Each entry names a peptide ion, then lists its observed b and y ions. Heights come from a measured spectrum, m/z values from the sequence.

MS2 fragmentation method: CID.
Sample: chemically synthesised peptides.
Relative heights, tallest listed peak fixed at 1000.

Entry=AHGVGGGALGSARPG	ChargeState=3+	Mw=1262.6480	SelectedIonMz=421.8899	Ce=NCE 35
Product m/z	intensity	label
165.100	1	y3++
173.092	96	y2
183.100	6	b4++
209.103	21	b2
240.122	5	b6++
244.135	34	y5++
266.125	5	b3
272.646	113	y6++
304.151	111	b8++
329.188	240	y7++
329.193	240	y3
360.693	1000	b9++
365.193	123	b4
389.204	415	b10++
400.230	174	y4
421.728	1	y10++
422.215	1	b5
432.720	113	b11++
468.238	76	b12++
479.236	6	b6
487.262	229	y5
499.773	3	y12++
528.283	37	y13++
536.258	37	b7
544.284	689	y6
546.289	575	b13++
607.295	610	b8
657.368	23	y7
720.379	106	b9
728.405	1	y8
777.400	12	b10
785.426	1	y9
864.432	1	b11
//

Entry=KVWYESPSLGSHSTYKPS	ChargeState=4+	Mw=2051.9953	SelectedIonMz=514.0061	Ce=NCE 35
Product m/z	intensity	label
166.102	1	y3++
203.103	13	y2
228.171	28	b2
289.160	4	b4++
298.158	4	y5++
331.198	6	y3
341.674	15	y6++
353.682	110	b5++
359.517	19	y10+++
388.528	47	y11+++
397.198	239	b6++
410.203	7	y7++
414.250	63	b3
420.879	1000	y12+++
449.889	328	y13+++
453.719	32	y8++
457.895	31	b12+++
482.230	428	y9++
486.905	84	b13+++
489.240	78	b8++
492.904	48	y14+++
494.261	27	y4
520.588	7	b14+++
538.772	87	y10++
545.782	128	b9++
547.258	61	y15+++
574.293	31	b10++
577.313	97	b4
582.288	171	y11++
595.309	30	y5
609.285	55	y16+++
617.641	24	b16+++
630.815	680	y12++
642.307	75	y17+++
649.992	70	b17+++
674.331	197	y13++
682.341	25	y6
686.338	47	b12++
706.356	231	b5
729.854	21	b13++
738.852	13	y14++
780.378	6	b14++
793.388	286	b6
819.400	2	y7
820.384	4	y15++
890.441	6	b7
906.432	1	y8
913.423	4	y16++
925.957	2	b16++
963.453	2	y9
974.484	1	b17++
977.473	9	b8
1076.537	1	y10
1260.622	1	y12
//

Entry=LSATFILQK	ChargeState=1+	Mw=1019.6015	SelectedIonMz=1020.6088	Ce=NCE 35
Product m/z	intensity	label
373.208	56	b4
388.255	974	y3
501.340	735	y4
520.277	554	b5
633.361	1000	b6
648.408	509	y5
746.445	491	b7
749.456	512	y6
820.493	501	y7
874.503	458	b8
907.525	155	y8
//

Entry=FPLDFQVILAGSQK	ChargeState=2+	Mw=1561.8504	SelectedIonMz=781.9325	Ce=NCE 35
Product m/z	intensity	label
245.128	69	b2
275.171	19	y2
358.213	77	b3
362.203	90	y3
419.225	330	y4
472.282	48	y9++
473.239	396	b4
490.262	479	y5
545.816	13	y10++
603.330	700	y11++
603.346	700	y6
620.308	146	b5
659.872	11	y12++
708.398	1000	y13++
716.430	758	y7
748.366	241	b6
815.499	565	y8
847.435	210	b7
943.557	551	y9
960.519	260	b8
1073.603	201	b9
1090.625	597	y10
1144.640	163	b10
1201.662	57	b11
1205.652	669	y11
1288.694	33	b12
1318.737	380	y12
1415.789	33	y13
1416.752	37	b13
//

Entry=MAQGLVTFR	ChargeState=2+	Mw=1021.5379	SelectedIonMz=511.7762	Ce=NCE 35
Product m/z	intensity	label
175.119	103	y1
203.085	121	b2
318.197	4	y5++
322.187	159	y2
331.143	214	b3
388.165	81	b4
410.737	731	y7++
423.235	561	y3
446.256	139	y8++
501.249	340	b5
522.303	771	y4
600.317	216	b6
635.388	192	y5
692.409	1000	y6
701.365	67	b7
820.468	417	y7
848.433	25	b8
891.505	131	y8
//

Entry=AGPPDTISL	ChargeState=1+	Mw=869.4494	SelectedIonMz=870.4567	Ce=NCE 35
Product m/z	intensity	label
323.171	6	b4
332.218	1	y3
433.266	4	y4
438.198	76	b5
539.246	73	b6
645.345	34	y6
652.330	997	b7
739.362	254	b8
742.398	1000	y7
799.420	21	y8
//

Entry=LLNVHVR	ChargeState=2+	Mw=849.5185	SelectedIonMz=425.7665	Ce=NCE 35
Product m/z	intensity	label
175.119	94	y1
227.175	192	b2
255.661	16	y4++
274.187	90	y2
289.176	6	b5++
312.682	379	y5++
341.218	141	b3
369.224	271	y6++
411.246	341	y3
440.287	32	b4
510.315	193	y4
577.346	50	b5
624.358	1000	y5
676.414	45	b6
737.442	51	y6
//

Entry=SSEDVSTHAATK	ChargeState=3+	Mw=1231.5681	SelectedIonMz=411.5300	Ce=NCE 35
Product m/z	intensity	label
124.584	1	y2++
147.113	109	y1
160.102	1	y3++
175.071	184	b2
248.160	11	y2
264.150	28	y5++
304.114	19	b3
314.674	48	y6++
319.198	39	y3
358.190	253	y7++
390.235	82	y4
407.725	7	y8++
419.141	25	b4
422.178	13	b8++
465.238	335	y9++
493.215	3	b10++
518.209	25	b5
527.294	34	y5
529.759	1000	y10++
543.739	27	b11++
573.275	202	y11++
605.241	5	b6
628.341	31	y6
706.289	1	b7
715.373	57	y7
814.442	8	y8
843.348	1	b8
914.385	1	b9
929.469	3	y9
985.422	1	b10
//

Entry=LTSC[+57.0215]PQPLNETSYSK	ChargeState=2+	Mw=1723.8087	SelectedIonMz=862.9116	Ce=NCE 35
Product m/z	intensity	label
302.171	5	b3
397.208	27	y3
414.690	1	y7++
462.202	100	b4
471.232	2	y8++
484.240	57	y4
519.759	1	y9++
559.254	6	b5
583.788	7	y10++
585.288	89	y5
632.314	323	y11++
687.313	169	b6
712.330	262	y12++
714.330	88	y6
755.846	190	y13++
784.366	9	b7
806.370	55	y14++
828.373	142	y7
897.450	41	b8
941.457	22	y8
1011.493	33	b9
1038.510	881	y9
1140.535	36	b10
1166.569	54	y10
1241.583	26	b11
1263.622	1000	y11
1328.615	16	b12
1423.652	25	y12
1491.678	29	b13
1510.684	39	y13
1578.710	15	b14
1611.732	1	y14
//

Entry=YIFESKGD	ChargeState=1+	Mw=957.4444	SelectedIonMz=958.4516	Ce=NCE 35
Product m/z	intensity	label
277.155	208	b2
319.161	175	y3
406.193	549	y4
424.223	226	b3
535.236	213	y5
553.266	549	b4
640.298	767	b5
682.304	747	y6
768.393	888	b6
795.388	37	y7
825.414	1000	b7
//